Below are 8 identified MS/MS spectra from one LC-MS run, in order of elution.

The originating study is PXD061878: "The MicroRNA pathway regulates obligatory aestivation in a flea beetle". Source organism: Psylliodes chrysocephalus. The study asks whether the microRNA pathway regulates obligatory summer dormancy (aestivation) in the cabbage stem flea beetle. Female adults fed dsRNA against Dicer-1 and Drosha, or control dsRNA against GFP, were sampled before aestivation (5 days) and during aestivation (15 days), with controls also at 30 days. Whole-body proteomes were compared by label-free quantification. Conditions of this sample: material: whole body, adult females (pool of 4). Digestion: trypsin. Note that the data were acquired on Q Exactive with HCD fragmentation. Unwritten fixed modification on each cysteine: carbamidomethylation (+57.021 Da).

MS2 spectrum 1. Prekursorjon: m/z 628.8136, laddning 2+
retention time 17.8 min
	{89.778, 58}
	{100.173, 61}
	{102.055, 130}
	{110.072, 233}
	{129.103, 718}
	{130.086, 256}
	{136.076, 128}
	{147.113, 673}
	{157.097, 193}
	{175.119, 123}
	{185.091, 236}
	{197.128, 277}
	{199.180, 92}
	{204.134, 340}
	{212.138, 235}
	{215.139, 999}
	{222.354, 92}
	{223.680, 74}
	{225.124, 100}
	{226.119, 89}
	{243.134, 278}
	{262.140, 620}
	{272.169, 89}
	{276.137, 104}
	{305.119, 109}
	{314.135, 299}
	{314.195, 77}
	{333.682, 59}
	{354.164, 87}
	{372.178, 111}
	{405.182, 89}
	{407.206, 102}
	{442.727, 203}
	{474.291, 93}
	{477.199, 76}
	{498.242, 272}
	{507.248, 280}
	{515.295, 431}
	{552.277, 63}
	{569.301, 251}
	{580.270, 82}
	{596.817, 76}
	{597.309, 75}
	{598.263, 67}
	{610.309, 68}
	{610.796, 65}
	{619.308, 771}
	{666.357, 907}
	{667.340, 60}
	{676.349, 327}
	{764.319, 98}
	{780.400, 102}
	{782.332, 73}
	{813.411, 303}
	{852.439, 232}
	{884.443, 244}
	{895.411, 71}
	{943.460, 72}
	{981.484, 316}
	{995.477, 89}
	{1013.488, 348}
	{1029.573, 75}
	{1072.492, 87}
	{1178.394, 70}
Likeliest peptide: EIEAHSDLVDK with an M+1 precursor (prob. 99%)
Modified residues: none; Protein's organism: Psylliodes chrysocephalus; Neutral mass: 1255.613 Da (M+1 peak)
Marked peaks:
  102.055 a1
  110.072 imm(H)
  129.103 y1-H2O
  130.086 y1-NH3
  147.113 y1
  215.139 a2
  225.124 b2-H2O
  243.134 b2
  262.140 y2
  354.164 b3-H2O
  372.178 b3
  407.206 y7^2
  442.727 y8^2
  474.291 y4
  498.242 y9-H2O^2
  507.248 y9^2
  552.277 a5
  580.270 b5
  619.308 parent-H2O^2
  676.349 y6
  764.319 b7-H2O
  782.332 b7
  813.411 y7
  884.443 y8
  895.411 b8
  995.477 y9-H2O
  1013.488 y9

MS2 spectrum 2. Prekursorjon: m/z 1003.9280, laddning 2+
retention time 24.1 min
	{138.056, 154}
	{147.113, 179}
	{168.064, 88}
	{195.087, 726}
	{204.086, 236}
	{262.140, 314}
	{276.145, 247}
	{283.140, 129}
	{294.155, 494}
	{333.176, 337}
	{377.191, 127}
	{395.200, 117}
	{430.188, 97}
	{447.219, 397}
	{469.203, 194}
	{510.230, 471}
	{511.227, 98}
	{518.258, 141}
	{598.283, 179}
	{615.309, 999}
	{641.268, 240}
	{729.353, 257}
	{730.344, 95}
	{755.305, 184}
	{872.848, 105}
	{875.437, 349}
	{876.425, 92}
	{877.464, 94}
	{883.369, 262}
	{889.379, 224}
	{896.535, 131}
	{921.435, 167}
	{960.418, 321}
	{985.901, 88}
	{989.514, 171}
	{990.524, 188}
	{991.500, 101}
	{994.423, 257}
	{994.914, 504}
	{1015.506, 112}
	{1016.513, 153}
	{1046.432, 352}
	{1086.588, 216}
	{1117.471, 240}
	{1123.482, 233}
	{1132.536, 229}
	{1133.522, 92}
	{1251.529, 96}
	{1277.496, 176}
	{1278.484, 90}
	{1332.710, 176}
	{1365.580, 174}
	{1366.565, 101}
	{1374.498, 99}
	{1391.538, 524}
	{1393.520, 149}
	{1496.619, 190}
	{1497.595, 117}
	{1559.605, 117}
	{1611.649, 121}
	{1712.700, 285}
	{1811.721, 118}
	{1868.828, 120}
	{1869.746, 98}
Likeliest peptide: HGVTDMNQYACNPANADK with an M+1 precursor (prob. 99%)
Modified residues: only the fixed ones; Protein's organism: Psylliodes chrysocephalus; Neutral mass: 2005.841 Da (M+1 peak)
Marked peaks:
  147.113 y1
  195.087 b2
  262.140 y2
  276.145 b3-H2O
  283.140 NPA internal
  294.155 b3
  333.176 y3
  377.191 b4-H2O
  395.200 b4
  430.188 y4-NH3
  447.219 y4
  469.203 PANAD internal
  510.230 b5
  518.258 y5
  598.283 y6-NH3
  615.309 y6
  641.268 b6
  729.353 y7
  755.305 b7
  883.369 b8
  889.379 y8
  960.418 y9
  994.423 parent-H2O^2
  994.914 parent-NH3^2
  1046.432 b9
  1117.471 b10
  1123.482 y10
  1251.529 y11
  1277.496 b11
  1365.580 y12
  1391.538 b12
  1496.619 y13
  1611.649 y14
  1712.700 y15

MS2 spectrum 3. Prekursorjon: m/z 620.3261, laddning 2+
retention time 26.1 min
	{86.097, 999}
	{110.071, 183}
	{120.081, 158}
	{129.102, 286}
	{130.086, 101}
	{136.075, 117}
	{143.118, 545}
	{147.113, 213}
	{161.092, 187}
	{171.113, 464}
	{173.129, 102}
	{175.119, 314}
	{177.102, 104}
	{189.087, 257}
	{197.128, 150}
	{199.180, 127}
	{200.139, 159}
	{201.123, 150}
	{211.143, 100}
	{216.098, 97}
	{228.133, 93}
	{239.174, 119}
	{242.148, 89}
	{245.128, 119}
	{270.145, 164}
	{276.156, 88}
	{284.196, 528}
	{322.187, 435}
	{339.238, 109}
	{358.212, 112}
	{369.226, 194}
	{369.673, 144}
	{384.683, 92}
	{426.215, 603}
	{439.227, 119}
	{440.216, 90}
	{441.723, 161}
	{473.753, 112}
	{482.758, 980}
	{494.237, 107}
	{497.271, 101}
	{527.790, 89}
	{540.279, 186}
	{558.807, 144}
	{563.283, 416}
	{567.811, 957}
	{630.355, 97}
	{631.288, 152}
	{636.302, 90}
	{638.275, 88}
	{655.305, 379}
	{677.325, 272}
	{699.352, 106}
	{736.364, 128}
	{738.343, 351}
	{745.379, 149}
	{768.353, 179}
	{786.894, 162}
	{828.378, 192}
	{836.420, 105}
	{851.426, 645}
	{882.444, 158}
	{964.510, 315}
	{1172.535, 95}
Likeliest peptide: IPFIHHGDFR with an M+1 precursor (prob. 99%)
Modified residues: none; Protein's organism: Psylliodes chrysocephalus; Neutral mass: 1238.638 Da (M+1 peak)
Marked peaks:
  86.097 imm(L/I)
  110.071 imm(H)
  120.081 imm(F)
  175.119 y1
  211.143 b2
  322.187 y2
  358.212 b3
  384.683 y6^2
  494.237 y4
  563.283 y9^2
  631.288 y5
  768.353 y6

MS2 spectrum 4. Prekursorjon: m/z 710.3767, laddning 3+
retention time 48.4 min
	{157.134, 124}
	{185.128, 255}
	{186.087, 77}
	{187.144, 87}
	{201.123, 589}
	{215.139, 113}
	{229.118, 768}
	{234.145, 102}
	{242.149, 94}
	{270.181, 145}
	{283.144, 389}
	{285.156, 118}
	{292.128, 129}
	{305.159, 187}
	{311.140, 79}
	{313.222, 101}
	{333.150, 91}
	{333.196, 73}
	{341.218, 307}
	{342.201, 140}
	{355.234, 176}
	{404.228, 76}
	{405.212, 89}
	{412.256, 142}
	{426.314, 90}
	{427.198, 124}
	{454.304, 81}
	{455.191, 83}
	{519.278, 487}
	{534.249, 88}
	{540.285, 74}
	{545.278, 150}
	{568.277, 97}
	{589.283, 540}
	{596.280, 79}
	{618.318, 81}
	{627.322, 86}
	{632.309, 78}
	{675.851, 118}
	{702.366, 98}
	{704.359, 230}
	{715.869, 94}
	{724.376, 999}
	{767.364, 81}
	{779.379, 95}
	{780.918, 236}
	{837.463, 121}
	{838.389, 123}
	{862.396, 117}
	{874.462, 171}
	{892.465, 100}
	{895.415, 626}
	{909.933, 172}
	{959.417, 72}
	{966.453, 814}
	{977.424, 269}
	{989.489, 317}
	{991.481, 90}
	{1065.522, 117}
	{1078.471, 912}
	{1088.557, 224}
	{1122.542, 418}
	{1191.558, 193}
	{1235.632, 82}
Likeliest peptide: YAGYIIPPPPPRPNFDASR with an M+1 precursor (prob. 90%)
Modified residues: none; Protein's organism: Psylliodes chrysocephalus; Neutral mass: 2128.108 Da (M+1 peak)
Marked peaks:
  292.128 b3
  427.198 a4
  455.191 b4
  540.285 a5
  568.277 b5
  618.318 y11-H2O^2
  627.322 y11^2
  675.851 y12^2
  704.359 parent-NH3^3
  715.869 y13-NH3^2
  724.376 y13^2
  780.918 y14^2
  837.463 y15^2
  1235.632 y11-H2O

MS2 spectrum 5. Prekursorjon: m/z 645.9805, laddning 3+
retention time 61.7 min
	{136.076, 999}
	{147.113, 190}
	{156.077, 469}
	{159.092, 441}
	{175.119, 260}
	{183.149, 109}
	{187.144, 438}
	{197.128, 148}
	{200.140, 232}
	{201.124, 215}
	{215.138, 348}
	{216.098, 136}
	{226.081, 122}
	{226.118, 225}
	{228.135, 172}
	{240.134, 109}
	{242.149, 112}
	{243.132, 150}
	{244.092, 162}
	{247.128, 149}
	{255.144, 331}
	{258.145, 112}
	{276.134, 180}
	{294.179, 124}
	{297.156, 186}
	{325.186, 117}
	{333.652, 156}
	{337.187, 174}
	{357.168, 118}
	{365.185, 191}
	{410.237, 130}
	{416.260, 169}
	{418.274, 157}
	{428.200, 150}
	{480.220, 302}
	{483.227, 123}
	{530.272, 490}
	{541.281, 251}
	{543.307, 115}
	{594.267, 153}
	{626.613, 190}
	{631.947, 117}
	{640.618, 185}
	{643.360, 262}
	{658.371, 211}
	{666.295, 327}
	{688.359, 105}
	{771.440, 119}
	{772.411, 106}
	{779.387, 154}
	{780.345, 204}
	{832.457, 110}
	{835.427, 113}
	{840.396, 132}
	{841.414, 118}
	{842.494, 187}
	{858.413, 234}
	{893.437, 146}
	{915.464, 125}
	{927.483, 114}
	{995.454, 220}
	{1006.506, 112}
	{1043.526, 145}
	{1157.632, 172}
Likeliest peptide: MPQALSTEYGNTLFQVH (prob. 99%)
Modified residues: none; Protein's organism: Psylliodes chrysocephalus; Neutral mass: 1934.920 Da
Marked peaks:
  136.076 imm(Y)
  156.077 y1
  255.144 y2
  297.156 PQA internal
  428.200 b4
  530.272 y4
  541.281 b5
  643.360 y5
  840.396 b8-H2O
  841.414 y7-NH3
  858.413 b8
  915.464 y8

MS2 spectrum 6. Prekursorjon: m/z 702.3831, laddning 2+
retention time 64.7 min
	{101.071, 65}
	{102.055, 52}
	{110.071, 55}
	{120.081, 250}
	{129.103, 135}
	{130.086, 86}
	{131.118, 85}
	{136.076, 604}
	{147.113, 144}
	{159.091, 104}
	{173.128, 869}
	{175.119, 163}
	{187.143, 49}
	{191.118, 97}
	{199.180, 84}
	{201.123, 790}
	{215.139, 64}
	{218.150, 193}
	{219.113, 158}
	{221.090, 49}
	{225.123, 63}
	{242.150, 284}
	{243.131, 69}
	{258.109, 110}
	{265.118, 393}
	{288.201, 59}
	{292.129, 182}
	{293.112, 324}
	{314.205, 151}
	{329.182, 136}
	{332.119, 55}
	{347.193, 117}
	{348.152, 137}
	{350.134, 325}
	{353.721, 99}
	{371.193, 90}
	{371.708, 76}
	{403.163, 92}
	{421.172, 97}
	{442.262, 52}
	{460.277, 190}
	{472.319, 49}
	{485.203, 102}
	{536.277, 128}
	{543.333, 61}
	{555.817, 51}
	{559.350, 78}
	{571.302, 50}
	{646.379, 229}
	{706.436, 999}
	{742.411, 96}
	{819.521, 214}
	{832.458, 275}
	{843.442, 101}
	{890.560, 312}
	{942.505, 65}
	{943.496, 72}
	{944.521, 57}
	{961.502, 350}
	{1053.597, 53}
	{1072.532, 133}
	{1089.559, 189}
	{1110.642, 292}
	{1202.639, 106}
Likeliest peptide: SLLQEWSVLEAK with an M+1 precursor (prob. 99%)
Modified residues: none; Protein's organism: Psylliodes chrysocephalus; Neutral mass: 1402.752 Da (M+1 peak)
Marked peaks:
  101.071 imm(Q)
  102.055 imm(E)
  129.103 y1-H2O
  130.086 y1-NH3
  147.113 y1
  159.091 imm(W)
  173.128 a2
  201.123 b2
  218.150 y2
  314.205 b3
  329.182 y3-H2O
  347.193 y3
  371.193 LQE internal
  403.163 EWS internal
  442.262 b4
  460.277 y4
  536.277 y9-H2O^2
  559.350 y5
  571.302 b5
  646.379 y6
  832.458 y7
  943.496 b8
  961.502 y8
  1072.532 y9-NH3
  1089.559 y9
  1202.639 y10

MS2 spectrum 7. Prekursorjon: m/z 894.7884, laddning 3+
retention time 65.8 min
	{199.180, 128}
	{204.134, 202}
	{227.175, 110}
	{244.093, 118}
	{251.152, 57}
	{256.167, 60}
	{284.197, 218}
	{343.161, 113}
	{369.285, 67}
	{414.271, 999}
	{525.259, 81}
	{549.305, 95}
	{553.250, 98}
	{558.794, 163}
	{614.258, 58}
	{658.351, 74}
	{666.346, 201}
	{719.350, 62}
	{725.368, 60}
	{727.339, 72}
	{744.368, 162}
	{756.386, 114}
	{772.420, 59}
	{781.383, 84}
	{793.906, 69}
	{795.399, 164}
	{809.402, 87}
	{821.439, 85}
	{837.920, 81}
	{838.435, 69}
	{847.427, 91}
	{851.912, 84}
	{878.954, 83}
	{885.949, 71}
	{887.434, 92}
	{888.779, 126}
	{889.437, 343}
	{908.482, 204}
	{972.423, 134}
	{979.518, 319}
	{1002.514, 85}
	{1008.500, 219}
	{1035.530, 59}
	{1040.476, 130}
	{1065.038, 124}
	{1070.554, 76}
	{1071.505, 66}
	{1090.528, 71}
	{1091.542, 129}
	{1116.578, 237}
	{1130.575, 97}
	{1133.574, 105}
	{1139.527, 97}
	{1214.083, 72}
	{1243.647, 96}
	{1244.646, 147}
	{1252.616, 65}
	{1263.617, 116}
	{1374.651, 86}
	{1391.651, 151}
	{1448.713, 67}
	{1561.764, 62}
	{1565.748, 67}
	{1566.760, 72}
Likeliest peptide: AALCHLCVDVLNAQHAIESYIQR with an M+1 precursor (prob. 90%)
Modified residues: only the fixed ones; Protein's organism: Psylliodes chrysocephalus; Neutral mass: 2681.343 Da (M+1 peak)
Marked peaks:
  256.167 b3
  525.259 a5
  553.250 b5
  558.794 y9^2
  658.351 y11^2
  666.346 b6
  719.350 b13^2
  795.399 y6
  821.439 y14^2
  851.912 b15^2
  878.954 y15^2
  887.434 b16^2
  888.779 parent-NH3^3
  908.482 y7
  979.518 y8
  1008.500 b18^2
  1040.476 b9
  1065.038 y18^2
  1116.578 y9
  1133.574 y19^2
  1139.527 b10
  1244.646 y10
  1252.616 b11
  1565.748 b14
  1566.760 b14 M+1

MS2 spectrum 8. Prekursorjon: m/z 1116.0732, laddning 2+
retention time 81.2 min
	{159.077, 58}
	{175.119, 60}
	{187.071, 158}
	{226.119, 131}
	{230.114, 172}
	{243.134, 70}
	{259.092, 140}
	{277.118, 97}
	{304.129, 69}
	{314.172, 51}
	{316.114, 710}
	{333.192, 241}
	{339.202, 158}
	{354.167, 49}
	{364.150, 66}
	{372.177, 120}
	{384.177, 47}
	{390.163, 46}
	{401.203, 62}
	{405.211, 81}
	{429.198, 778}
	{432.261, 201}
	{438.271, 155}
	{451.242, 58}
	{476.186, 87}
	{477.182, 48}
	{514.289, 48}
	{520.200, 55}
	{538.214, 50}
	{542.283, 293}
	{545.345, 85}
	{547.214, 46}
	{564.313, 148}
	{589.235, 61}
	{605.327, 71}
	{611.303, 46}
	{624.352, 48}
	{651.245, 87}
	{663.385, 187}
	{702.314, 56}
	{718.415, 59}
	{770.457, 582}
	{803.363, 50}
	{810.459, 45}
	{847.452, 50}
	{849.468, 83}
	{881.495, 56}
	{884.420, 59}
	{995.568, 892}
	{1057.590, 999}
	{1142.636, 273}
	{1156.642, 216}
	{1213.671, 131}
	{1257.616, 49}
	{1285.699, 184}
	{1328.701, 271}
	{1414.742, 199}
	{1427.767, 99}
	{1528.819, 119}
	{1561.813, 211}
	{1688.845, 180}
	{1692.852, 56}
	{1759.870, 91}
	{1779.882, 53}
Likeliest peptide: DAELICTVDAFPQPQIVWK with an M+1 precursor (prob. 90%)
Modified residues: only the fixed ones; Protein's organism: Psylliodes chrysocephalus; Neutral mass: 2230.132 Da (M+1 peak)
Marked peaks:
  159.077 a2
  187.071 b2
  226.119 PQ internal
  243.134 EL internal
  314.172 AEL internal
  316.114 b3
  333.192 y2
  339.202 PQI internal
  401.203 a4
  429.198 b4
  432.261 y3
  438.271 PQIV internal
  514.289 a5
  542.283 b5
  545.345 y4
  564.313 PQPQI internal
  624.352 PQIVW internal
  663.385 PQPQIV internal
  702.314 b6
  770.457 y6
  803.363 b7
  881.495 y7-NH3
  884.420 b8-H2O
  995.568 y8
  1142.636 y9
  1213.671 y10
  1328.701 y11
  1427.767 y12
  1528.819 y13
  1688.845 y14